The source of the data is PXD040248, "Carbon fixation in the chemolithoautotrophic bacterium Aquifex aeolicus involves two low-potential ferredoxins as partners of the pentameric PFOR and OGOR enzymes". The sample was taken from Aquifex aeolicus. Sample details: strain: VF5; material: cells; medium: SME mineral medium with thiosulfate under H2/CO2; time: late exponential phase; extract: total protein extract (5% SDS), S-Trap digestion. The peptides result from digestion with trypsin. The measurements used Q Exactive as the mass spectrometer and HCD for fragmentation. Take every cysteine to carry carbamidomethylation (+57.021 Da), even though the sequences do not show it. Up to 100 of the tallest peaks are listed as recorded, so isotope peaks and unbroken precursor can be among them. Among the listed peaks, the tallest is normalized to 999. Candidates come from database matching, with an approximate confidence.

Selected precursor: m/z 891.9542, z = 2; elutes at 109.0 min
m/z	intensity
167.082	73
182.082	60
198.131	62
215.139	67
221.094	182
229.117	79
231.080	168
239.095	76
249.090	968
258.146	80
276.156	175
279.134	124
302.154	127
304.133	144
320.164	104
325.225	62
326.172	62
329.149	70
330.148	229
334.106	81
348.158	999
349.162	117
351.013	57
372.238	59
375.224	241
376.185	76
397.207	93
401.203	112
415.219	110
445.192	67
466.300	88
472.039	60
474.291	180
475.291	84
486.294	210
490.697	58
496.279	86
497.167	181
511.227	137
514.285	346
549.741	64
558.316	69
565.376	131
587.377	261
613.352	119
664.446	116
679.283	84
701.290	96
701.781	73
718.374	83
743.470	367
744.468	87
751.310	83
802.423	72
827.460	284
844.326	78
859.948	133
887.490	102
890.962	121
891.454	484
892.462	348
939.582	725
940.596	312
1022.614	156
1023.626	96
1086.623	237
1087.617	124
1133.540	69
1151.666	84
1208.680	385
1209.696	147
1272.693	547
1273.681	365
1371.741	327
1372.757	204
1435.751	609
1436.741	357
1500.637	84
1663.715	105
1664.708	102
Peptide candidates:
1. M(ox)TVYGEM(ox)PVGVLVVEK | 99%
Chemical formula: C79H131N17O25S2; Matched intensity: 50%; Cleavages seen: 10 of 15; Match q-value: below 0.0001; From protein: Succinyl-CoA ligase beta subunit (sucC1, O67330); Protein's organism: Aquifex aeolicus; Precursor neutral mass: 1781.894 Da; Order taken from the database: M1-T2, G5-E6, P8-V9, G10-V11, E15-K16
Peak annotations: 276.16 is y2; 375.22 is y3; 474.29 is y4; 587.38 is y5; 743.47 is y7; 939.58 is y9; 1086.62 is y10; 1272.69 is y12; 1435.75 is y13; 718.37 is y13²⁺; 249.09 is b2; 348.16 is b3; 511.23 is b4; 844.33 is b7; 258.15 is y2-H2O; 1151.67 is y11-CH4SO; 231.08 is b2-H2O; 330.15 is b3-H2O; 679.28 is b6-H2O; 221.09 is a2; 320.16 is a3; 229.12 is int VE; 334.11 is int GEM(ox); 466.30 is int PVGVL; 497.17 is int YGEM(ox); 349.16 is b3 isotope; 475.29 is y4 isotope; 744.47 is y7 isotope; 1087.62 is y10 isotope